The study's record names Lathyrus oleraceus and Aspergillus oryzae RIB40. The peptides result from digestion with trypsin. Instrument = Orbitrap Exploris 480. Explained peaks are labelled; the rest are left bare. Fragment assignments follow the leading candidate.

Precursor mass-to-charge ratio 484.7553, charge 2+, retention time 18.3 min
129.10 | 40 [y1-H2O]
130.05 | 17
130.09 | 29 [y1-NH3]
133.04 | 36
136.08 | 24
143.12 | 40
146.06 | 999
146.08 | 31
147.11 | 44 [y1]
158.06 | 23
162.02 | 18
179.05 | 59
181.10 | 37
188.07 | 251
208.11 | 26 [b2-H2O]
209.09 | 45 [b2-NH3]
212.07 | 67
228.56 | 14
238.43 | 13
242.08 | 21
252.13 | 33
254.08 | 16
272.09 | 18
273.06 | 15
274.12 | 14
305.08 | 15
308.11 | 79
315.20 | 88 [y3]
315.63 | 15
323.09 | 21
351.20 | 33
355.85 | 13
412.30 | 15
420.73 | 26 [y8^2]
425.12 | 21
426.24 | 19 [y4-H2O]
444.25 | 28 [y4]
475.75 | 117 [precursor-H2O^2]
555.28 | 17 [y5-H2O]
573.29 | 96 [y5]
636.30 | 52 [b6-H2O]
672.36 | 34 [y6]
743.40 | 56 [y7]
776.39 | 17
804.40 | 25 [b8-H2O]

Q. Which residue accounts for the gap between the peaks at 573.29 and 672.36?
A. Observed difference: 99.07. Matching residue: valine (V). Residue mass: 99.07.

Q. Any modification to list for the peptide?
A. No, there is none to report.

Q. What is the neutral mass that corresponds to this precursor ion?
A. Computed: 967.496 Da. Method: (m/z − 1.00728) × 2.

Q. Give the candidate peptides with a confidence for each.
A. QPAVEEPAK - firm

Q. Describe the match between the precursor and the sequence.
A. By calculation the m/z is 484.7560, which means an error of -1.5 ppm.

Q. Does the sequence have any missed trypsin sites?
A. The peptide contains none.

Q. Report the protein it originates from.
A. Phosphatidylinositol transfer protein sfh5 (sfh5, Q2UA18, Aspergillus oryzae), residues 430 to 438.

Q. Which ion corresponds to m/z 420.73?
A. That's y8^2 at m/z 420.73, in other words the last 8 residues (PAVEEPAK), charge 2+.